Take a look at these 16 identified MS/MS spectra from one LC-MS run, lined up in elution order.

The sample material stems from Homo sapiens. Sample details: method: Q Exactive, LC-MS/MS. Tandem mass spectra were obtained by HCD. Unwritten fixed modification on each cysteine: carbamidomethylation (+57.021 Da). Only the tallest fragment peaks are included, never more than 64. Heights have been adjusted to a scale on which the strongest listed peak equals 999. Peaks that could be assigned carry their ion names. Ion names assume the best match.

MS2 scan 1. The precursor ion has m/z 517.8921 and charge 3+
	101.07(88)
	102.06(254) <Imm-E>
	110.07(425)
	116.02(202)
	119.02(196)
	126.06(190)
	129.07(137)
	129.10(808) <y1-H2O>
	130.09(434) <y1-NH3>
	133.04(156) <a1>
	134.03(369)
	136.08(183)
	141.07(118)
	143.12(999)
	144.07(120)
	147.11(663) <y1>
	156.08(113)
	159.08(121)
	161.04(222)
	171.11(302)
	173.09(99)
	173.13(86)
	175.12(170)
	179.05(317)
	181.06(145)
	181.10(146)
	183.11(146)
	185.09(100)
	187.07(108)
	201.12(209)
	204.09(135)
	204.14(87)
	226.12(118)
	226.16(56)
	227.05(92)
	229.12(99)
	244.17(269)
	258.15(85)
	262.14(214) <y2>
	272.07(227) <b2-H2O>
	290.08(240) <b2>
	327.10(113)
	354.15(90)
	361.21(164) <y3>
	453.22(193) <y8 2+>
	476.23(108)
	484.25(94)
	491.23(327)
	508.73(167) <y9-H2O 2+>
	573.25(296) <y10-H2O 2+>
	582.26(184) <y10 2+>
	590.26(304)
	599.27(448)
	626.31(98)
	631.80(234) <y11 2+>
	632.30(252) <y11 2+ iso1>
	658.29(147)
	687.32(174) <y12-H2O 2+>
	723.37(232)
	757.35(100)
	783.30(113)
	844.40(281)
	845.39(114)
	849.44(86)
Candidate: CQ[Deamidated]VEEGDKEDVDK
ID confidence: 99%
Alternatives: -
Modified residues: deamidation on Q2
Matched intensity: 34%
Cleavages seen: 6 of 12
Measured neutral mass: 1550.654 Da

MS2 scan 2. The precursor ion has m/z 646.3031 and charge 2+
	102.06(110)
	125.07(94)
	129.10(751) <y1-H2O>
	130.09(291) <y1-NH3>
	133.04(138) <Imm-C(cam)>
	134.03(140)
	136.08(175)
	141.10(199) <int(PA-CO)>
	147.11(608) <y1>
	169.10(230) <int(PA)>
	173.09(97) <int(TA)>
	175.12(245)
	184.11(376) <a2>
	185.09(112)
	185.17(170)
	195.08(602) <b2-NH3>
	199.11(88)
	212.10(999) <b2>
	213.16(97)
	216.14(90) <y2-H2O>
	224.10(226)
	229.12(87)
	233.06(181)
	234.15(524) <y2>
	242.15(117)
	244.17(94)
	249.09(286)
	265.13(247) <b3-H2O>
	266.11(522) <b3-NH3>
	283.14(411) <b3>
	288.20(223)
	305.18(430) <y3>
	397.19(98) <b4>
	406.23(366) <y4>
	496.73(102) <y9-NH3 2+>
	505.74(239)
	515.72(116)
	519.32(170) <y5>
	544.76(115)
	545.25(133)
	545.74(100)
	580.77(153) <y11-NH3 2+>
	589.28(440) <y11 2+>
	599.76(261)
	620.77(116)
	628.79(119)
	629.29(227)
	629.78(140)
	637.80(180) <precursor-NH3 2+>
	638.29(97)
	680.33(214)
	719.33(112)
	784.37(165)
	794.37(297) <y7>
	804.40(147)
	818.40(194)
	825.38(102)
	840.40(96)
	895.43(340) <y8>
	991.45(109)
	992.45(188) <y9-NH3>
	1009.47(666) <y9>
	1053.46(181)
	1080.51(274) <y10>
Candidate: NPANTN[Deamidated]CLTASK
ID confidence: 99%
Alternatives: -
Modified residues: deamidation on N6
Matched intensity: 64%
Cleavages seen: 10 of 11
Measured neutral mass: 1290.592 Da

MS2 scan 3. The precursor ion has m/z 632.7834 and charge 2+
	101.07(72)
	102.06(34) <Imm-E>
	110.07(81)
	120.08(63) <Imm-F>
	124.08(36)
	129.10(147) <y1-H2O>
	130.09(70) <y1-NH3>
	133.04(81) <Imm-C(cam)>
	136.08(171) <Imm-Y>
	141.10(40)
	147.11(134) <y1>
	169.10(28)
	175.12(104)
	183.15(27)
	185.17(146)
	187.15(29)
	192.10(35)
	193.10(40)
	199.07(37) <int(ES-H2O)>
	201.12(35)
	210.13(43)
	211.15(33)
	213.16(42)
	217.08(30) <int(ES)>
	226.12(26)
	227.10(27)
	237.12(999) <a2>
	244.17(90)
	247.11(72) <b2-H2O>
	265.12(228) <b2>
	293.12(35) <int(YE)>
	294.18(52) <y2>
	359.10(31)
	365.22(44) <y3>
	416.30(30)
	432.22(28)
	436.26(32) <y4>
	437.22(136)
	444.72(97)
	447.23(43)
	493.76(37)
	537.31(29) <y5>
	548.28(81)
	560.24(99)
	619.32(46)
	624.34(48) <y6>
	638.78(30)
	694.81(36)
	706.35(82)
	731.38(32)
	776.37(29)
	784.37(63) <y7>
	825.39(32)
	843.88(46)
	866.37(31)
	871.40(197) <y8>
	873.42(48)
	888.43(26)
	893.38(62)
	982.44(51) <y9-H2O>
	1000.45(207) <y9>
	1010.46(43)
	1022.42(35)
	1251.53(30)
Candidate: TYESCSTAAFK
ID confidence: 99%
Alternatives: -
Modified residues: only the fixed ones
Matched intensity: 57%
Cleavages seen: 9 of 10
Measured neutral mass: 1263.552 Da

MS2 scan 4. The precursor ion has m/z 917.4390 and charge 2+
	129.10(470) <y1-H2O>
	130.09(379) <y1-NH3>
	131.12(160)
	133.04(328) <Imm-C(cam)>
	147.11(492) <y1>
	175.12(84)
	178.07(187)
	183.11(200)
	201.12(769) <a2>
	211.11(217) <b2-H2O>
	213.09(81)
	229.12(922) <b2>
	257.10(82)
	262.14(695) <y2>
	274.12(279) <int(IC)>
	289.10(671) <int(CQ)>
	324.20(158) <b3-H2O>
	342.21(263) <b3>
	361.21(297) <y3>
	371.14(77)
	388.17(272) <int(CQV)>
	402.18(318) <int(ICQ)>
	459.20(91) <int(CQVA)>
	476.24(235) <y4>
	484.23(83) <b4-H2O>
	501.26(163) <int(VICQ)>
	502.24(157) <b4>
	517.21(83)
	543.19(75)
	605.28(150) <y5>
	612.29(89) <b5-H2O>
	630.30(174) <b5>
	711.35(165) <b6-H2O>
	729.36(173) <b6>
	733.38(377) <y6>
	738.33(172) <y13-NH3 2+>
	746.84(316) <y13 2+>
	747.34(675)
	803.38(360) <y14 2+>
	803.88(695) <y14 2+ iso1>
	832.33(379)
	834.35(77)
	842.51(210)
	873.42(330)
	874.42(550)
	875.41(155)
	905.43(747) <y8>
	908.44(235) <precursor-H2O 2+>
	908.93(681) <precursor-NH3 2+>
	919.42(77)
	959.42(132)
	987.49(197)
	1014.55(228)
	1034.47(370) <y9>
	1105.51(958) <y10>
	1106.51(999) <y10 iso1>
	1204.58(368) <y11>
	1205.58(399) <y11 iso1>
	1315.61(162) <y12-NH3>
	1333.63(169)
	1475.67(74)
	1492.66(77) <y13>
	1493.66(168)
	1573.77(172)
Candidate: EVICQVAEGDKEDVDK
ID confidence: 99%
Alternatives: -
Modified residues: only the fixed ones
Matched intensity: 76%
Cleavages seen: 13 of 15
Measured neutral mass: 1832.863 Da

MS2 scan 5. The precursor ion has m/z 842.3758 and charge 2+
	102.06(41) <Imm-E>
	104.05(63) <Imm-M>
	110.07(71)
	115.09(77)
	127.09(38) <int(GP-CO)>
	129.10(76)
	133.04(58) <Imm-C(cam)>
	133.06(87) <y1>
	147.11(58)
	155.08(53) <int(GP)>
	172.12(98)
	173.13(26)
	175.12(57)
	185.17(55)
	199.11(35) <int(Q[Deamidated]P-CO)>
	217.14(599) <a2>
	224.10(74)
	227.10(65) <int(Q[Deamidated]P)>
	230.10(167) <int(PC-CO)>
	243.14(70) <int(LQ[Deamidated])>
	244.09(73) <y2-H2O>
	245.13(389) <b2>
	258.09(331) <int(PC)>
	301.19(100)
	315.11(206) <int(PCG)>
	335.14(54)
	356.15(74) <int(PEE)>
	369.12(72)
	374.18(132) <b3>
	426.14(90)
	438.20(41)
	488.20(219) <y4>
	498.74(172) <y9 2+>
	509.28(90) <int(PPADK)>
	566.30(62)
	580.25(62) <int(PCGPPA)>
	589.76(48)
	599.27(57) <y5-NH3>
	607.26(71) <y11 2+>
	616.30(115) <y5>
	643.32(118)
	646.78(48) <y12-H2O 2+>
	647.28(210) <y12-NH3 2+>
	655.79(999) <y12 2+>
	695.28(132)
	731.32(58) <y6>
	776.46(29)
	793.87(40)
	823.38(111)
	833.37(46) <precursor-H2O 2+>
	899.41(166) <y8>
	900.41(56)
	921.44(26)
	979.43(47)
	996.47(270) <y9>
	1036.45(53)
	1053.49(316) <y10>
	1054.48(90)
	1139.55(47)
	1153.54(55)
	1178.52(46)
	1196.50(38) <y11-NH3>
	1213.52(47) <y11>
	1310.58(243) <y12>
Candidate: MLQ[Deamidated]PCGPPADKPEEN
ID confidence: 99%
Alternatives: -
Modified residues: deamidation on Q3
Matched intensity: 75%
Cleavages seen: 10 of 14
Measured neutral mass: 1682.737 Da

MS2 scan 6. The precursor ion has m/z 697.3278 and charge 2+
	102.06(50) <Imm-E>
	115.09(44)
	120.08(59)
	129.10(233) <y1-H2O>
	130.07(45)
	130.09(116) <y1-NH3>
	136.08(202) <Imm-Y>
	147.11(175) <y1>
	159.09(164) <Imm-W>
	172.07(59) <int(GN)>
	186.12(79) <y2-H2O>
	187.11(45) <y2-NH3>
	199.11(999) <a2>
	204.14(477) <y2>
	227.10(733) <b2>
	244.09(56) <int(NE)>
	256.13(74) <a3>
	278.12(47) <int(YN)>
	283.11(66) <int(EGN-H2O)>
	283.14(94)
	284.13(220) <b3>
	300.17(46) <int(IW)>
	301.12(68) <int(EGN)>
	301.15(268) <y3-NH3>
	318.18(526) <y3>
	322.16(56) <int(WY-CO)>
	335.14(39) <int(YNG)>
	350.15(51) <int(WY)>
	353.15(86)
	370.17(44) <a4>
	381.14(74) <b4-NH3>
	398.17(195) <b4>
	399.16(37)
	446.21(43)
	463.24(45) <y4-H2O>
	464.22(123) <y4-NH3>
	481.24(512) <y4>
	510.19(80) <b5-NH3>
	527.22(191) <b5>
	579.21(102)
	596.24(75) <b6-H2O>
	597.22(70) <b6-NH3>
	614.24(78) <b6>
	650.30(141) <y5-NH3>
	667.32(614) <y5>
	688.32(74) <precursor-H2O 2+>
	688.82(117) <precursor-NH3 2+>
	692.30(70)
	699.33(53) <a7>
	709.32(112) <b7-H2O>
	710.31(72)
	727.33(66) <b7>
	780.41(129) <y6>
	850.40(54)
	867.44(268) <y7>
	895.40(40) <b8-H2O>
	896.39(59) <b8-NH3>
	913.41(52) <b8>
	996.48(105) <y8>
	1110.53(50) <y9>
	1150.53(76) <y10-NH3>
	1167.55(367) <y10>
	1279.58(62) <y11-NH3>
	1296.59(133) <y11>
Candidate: PEGNESIWYNGK
ID confidence: 99%
Alternatives: -
Modified residues: none
Matched intensity: 93%
Cleavages seen: 11 of 11
Measured neutral mass: 1392.641 Da

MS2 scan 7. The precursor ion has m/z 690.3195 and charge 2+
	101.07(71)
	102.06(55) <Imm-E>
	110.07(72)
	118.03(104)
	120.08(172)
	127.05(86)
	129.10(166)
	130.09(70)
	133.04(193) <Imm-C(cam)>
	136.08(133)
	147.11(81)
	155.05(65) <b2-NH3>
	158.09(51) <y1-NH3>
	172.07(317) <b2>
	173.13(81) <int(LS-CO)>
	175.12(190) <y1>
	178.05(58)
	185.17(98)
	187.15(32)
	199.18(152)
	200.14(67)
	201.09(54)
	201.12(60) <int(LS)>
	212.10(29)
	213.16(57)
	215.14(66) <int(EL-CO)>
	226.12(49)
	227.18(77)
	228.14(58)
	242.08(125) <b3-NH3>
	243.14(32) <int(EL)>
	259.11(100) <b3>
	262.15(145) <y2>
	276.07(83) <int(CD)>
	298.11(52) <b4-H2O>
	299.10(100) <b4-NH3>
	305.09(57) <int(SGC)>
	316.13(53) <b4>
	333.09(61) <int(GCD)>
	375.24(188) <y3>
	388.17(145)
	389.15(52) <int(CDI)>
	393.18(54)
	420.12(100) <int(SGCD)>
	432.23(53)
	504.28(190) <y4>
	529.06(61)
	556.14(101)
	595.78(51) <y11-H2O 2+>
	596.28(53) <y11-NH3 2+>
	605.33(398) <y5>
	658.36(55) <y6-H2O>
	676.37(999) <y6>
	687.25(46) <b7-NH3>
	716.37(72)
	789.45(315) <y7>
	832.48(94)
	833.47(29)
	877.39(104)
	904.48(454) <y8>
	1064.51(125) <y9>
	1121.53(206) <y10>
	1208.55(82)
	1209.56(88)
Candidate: GNSGCDIATELSR
ID confidence: 99%
Alternatives: -
Modified residues: only the fixed ones
Matched intensity: 67%
Cleavages seen: 11 of 12
Measured neutral mass: 1378.624 Da

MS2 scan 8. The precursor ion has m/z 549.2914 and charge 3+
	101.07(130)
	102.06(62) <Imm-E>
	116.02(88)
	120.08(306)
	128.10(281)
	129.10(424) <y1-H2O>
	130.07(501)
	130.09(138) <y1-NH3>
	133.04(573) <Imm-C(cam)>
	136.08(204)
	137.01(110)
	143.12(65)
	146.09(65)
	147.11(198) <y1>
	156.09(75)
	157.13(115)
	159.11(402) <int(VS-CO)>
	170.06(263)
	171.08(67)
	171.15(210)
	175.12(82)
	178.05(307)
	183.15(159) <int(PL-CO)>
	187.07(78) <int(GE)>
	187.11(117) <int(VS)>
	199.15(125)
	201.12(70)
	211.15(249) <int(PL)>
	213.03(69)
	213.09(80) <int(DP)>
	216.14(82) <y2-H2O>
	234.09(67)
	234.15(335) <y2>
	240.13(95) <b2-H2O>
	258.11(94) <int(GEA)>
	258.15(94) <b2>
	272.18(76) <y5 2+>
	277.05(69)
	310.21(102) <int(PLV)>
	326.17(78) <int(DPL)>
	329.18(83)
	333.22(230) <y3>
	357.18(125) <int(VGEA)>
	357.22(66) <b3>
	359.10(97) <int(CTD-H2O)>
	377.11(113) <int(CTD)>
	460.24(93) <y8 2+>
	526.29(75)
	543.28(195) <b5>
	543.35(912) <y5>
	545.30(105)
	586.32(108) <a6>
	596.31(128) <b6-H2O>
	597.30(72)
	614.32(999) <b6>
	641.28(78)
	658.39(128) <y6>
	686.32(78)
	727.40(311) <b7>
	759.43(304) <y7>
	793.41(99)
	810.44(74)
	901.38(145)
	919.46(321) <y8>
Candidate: KEVGEAICTDPLVSK
ID confidence: 99%
Alternatives: -
Modified residues: only the fixed ones
Matched intensity: 65%
Cleavages seen: 11 of 14
Measured neutral mass: 1644.852 Da

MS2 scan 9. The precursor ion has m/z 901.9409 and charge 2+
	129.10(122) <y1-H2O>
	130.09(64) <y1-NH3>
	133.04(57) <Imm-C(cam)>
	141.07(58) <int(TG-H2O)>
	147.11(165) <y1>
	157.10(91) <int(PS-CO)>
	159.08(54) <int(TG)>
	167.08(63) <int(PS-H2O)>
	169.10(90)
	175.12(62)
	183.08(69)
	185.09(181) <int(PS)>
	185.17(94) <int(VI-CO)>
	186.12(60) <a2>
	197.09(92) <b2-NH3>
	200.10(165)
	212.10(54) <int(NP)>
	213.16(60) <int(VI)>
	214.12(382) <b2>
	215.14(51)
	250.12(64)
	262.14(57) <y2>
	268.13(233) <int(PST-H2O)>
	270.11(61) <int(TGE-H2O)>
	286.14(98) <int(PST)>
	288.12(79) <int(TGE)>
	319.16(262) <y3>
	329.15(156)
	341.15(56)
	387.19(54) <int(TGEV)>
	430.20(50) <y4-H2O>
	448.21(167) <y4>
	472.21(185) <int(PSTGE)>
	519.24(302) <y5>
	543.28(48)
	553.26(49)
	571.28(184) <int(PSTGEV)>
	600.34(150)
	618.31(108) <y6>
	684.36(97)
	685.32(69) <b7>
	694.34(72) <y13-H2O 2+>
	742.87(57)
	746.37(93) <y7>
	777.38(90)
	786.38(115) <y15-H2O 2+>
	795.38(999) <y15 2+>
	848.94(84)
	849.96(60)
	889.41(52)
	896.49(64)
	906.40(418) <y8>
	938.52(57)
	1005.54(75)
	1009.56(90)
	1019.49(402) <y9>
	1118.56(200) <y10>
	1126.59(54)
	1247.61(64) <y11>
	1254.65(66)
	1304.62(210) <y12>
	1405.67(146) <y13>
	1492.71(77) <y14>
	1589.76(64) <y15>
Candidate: VNPSTGEVICQVAEGDK
ID confidence: 99%
Alternatives: -
Modified residues: only the fixed ones
Matched intensity: 78%
Cleavages seen: 15 of 16
Measured neutral mass: 1801.867 Da

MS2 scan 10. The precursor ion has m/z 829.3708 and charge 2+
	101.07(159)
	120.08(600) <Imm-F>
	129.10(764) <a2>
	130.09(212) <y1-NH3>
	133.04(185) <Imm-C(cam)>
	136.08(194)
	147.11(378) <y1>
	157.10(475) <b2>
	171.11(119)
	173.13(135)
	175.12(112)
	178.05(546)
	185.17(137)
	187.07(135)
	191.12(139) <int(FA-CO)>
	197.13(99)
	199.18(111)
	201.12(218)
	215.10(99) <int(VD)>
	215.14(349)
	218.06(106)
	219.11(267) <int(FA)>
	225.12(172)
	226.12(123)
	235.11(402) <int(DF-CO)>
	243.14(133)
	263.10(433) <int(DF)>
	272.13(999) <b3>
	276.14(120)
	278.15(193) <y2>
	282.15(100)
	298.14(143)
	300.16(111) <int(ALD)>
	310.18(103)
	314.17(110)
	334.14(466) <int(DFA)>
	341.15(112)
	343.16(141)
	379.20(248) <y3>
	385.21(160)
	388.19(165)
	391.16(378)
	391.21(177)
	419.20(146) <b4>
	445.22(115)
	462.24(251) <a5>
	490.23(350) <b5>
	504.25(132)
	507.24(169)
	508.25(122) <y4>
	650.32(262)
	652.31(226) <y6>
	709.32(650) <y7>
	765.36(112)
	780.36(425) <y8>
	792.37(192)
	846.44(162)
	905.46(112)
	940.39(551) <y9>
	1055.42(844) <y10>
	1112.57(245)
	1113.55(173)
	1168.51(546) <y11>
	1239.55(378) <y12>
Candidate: GVDFALDCAGGSETMK
ID confidence: 99%
Alternatives: -
Modified residues: only the fixed ones
Matched intensity: 63%
Cleavages seen: 13 of 15
Measured neutral mass: 1656.727 Da

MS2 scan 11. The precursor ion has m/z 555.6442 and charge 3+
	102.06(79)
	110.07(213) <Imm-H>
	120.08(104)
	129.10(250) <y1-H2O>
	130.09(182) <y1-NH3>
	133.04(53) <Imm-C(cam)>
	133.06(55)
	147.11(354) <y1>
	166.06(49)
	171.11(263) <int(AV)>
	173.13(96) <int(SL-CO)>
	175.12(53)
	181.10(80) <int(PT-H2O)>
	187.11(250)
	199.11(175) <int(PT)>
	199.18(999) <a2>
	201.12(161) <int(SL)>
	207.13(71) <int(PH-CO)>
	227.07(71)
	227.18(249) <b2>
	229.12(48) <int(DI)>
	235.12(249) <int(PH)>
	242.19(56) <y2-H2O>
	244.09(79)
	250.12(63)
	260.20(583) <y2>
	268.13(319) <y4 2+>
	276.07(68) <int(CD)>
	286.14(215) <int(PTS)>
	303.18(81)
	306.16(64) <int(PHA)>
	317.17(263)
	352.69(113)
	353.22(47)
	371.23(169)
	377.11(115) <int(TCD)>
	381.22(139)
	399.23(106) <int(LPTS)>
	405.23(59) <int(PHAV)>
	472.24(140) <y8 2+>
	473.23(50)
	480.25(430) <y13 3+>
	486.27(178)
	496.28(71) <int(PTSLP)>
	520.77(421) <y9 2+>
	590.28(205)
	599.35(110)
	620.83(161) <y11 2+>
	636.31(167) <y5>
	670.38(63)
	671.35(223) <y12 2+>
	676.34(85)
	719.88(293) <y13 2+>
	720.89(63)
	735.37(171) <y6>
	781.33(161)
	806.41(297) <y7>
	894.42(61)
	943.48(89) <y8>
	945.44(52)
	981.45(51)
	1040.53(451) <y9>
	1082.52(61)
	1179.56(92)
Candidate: LLPTSLPHAVTCDIK
ID confidence: 99%
Alternatives: -
Modified residues: only the fixed ones
Matched intensity: 74%
Cleavages seen: 11 of 14
Measured neutral mass: 1663.911 Da

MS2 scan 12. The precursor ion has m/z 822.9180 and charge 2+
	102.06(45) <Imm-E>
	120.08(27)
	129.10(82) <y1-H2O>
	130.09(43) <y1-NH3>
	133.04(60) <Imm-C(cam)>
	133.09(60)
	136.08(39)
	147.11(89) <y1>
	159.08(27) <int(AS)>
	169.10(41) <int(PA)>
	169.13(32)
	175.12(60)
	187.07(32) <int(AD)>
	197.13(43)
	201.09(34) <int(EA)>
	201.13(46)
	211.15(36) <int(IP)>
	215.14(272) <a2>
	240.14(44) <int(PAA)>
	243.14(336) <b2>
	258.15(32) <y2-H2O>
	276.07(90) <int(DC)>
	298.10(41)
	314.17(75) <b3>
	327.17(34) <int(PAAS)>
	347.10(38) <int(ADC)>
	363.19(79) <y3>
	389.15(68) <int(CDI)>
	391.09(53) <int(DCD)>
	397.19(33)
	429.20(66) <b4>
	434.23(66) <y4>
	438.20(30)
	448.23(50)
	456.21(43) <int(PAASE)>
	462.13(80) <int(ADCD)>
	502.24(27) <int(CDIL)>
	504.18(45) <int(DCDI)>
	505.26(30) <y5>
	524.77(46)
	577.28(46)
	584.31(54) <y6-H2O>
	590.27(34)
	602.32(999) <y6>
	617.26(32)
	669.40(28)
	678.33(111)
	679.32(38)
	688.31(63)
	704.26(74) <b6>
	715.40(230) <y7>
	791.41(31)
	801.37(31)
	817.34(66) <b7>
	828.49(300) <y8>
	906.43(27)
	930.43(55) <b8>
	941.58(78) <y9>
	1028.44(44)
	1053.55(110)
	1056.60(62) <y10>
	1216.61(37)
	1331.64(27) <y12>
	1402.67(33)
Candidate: LEADCDILIPAASEK
ID confidence: 99%
Alternatives: -
Modified residues: only the fixed ones
Matched intensity: 77%
Cleavages seen: 12 of 14
Measured neutral mass: 1643.821 Da

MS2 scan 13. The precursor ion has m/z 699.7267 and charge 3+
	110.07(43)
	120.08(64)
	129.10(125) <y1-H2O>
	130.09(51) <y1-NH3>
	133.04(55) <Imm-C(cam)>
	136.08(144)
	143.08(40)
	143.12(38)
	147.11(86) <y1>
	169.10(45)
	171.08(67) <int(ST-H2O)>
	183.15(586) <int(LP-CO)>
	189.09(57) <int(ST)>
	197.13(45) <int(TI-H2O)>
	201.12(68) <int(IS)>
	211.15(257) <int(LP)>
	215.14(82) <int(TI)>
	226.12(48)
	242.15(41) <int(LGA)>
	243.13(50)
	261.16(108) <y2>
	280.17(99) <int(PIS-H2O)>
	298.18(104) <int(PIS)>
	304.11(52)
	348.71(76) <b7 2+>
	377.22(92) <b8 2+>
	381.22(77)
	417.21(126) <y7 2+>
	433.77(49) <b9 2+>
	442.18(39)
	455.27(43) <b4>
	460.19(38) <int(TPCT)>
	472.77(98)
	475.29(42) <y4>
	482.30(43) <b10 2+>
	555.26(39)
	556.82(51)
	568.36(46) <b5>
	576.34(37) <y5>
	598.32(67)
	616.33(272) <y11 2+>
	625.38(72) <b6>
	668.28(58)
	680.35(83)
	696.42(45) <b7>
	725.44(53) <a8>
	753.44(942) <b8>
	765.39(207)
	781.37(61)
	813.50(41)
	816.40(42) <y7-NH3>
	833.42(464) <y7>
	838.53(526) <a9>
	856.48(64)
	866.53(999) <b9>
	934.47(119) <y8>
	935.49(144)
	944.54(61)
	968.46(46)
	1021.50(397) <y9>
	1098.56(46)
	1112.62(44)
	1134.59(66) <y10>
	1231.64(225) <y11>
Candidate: RQAVLGAGLPISTPCTTINK
ID confidence: 99%
Alternatives: -
Modified residues: only the fixed ones
Matched intensity: 79%
Cleavages seen: 14 of 19
Measured neutral mass: 2096.158 Da

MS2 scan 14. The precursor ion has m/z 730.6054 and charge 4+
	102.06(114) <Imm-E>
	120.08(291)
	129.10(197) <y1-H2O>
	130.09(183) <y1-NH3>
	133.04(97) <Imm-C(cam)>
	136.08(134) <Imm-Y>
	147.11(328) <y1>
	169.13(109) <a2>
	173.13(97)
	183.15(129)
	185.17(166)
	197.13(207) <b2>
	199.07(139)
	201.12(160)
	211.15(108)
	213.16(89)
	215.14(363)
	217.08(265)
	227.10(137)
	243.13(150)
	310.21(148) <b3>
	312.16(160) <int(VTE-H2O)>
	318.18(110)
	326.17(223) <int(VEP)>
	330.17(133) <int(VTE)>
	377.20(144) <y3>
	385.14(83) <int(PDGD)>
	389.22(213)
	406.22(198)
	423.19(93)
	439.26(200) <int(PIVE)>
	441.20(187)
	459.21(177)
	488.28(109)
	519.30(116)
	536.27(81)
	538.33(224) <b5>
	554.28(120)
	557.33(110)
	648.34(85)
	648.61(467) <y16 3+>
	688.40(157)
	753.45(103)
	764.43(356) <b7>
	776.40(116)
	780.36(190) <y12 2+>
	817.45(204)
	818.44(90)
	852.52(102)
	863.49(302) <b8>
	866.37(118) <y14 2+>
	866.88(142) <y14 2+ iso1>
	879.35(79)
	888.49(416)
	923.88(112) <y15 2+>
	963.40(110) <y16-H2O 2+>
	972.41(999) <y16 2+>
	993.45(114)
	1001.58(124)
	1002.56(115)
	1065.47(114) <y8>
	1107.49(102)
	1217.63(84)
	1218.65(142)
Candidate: VPIVEPEVIPDGDHDLEHCQ[Deamidated]YVTEK
ID confidence: 99%
Alternatives: -
Modified residues: deamidation on Q20
Matched intensity: 50%
Cleavages seen: 12 of 24
Measured neutral mass: 2918.392 Da

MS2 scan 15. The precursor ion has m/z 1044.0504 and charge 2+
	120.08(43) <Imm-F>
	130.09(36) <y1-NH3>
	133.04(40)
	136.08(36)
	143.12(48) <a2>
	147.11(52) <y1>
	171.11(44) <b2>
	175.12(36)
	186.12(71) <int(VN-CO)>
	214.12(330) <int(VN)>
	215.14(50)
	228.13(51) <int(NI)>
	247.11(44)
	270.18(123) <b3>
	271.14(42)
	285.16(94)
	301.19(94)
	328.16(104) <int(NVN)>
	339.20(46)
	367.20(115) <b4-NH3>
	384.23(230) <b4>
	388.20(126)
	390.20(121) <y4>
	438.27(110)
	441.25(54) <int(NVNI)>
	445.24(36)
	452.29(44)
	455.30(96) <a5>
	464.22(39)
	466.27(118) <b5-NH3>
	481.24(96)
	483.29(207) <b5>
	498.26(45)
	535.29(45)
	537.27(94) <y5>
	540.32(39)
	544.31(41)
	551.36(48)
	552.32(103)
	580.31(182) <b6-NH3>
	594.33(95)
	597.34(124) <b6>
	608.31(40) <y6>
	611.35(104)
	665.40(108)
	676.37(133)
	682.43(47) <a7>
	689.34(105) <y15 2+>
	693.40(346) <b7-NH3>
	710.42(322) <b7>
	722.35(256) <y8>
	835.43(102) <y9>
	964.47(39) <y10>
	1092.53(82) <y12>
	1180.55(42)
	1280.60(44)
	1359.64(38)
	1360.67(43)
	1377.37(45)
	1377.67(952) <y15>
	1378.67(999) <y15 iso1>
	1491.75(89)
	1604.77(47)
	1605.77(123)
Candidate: GIVNVNIPTSGAEIGGAFGGEK
ID confidence: 99%
Alternatives: -
Modified residues: none
Matched intensity: 72%
Cleavages seen: 14 of 21
Measured neutral mass: 2086.086 Da

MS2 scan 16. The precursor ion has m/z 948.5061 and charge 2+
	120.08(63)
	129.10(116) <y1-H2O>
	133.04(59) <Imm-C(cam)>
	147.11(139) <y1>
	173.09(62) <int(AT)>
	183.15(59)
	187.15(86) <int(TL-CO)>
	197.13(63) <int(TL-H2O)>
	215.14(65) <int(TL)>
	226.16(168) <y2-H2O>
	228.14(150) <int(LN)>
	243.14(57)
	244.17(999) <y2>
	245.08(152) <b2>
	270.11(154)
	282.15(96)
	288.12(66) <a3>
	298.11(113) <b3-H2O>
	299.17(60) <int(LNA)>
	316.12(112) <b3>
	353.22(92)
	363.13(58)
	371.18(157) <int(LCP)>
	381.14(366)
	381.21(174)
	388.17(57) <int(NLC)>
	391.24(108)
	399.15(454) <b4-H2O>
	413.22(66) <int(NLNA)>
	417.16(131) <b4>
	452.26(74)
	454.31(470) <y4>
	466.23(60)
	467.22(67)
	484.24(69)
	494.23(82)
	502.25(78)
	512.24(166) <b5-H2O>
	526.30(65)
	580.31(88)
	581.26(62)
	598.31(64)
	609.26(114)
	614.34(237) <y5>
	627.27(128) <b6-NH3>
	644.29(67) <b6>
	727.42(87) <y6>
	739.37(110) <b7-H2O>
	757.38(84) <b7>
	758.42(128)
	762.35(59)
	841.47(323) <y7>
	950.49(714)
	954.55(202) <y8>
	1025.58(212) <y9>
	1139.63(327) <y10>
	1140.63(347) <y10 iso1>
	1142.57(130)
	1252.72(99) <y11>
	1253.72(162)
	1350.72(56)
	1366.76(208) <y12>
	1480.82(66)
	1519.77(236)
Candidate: EDATLNLNAINLCPLPK
ID confidence: 99%
Alternatives: -
Modified residues: only the fixed ones
Matched intensity: 64%
Cleavages seen: 14 of 16
Measured neutral mass: 1894.998 Da